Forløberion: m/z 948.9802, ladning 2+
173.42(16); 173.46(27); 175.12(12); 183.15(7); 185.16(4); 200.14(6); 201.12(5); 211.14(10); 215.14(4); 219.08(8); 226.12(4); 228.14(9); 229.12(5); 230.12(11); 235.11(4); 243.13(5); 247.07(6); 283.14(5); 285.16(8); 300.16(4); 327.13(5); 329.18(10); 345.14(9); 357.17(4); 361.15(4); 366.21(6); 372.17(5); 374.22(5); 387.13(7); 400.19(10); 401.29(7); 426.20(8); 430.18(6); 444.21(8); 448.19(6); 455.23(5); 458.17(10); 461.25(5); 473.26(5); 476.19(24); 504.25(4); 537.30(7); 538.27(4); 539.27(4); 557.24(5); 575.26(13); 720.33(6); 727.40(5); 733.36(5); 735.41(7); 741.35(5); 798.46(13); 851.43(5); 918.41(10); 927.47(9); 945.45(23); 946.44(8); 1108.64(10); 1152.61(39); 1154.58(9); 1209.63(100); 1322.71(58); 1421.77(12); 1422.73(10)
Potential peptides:
#1 DMTGAVLGPQEAYYIIR, very strong
Mods: none
Theoretical neutral mass: 1895.9451 Da
Bonds covered: 8 of 16
Organism: Fusobacterium nucleatum
Neutral mass: 1895.946 Da
Interpreted peaks:
173.42(16) [unassigned]; 173.46(27) [unassigned]; 175.12(12) [y_1]; 183.15(7) [unassigned]; 185.16(4) [unassigned]; 200.14(6) [unassigned]; 201.12(5) [unassigned]; 211.14(10) [unassigned]; 215.14(4) [unassigned]; 219.08(8) [a_2]; 226.12(4) [int. PQ]; 228.14(9) [int. GAV]; 229.12(5) [unassigned]; 230.12(11) [int. TGA]; 235.11(4) [unassigned]; 243.13(5) [unassigned]; 247.07(6) [b_2]; 283.14(5) [int. GPQ]; 285.16(8) [unassigned]; 300.16(4) [unassigned]; 327.13(5) [int. YY]; 329.18(10) [int. TGAV]; 345.14(9) [unassigned]; 357.17(4) [unassigned]; 361.15(4) [int. MTGA]; 366.21(6) [unassigned]; 372.17(5) [unassigned]; 374.22(5) [unassigned]; 387.13(7) [b_4-H2O]; 400.19(10) [unassigned]; 401.29(7) [y_3]; 426.20(8) [unassigned]; 430.18(6) [unassigned]; 444.21(8) [unassigned]; 448.19(6) [unassigned]; 455.23(5) [unassigned]; 458.17(10) [b_5-H2O]; 461.25(5) [unassigned]; 473.26(5) [unassigned]; 476.19(24) [b_5]; 504.25(4) [unassigned]; 537.30(7) [unassigned]; 538.27(4) [unassigned]; 539.27(4) [unassigned]; 557.24(5) [b_6-H2O]; 575.26(13) [b_6]; 720.33(6) [unassigned]; 727.40(5) [unassigned]; 733.36(5) [unassigned]; 735.41(7) [unassigned]; 741.35(5) [unassigned]; 798.46(13) [y_6]; 851.43(5) [unassigned]; 918.41(10) [unassigned]; 927.47(9) [unassigned]; 945.45(23) [unassigned]; 946.44(8) [unassigned]; 1108.64(10) [unassigned]; 1152.61(39) [y_9]; 1154.58(9) [unassigned]; 1209.63(100) [y_10]; 1322.71(58) [y_11]; 1421.77(12) [y_12]; 1422.73(10) [unassigned]

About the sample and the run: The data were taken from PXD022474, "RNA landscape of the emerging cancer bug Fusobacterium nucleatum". Sample species: Fusobacterium nucleatum subsp. nucleatum ATCC 23726. Sample conditions: strain: ATCC 23726. Proteins were proteolysed with trypsin. Fragmentation was carried out by HCD, with Orbitrap Fusion as the instrument.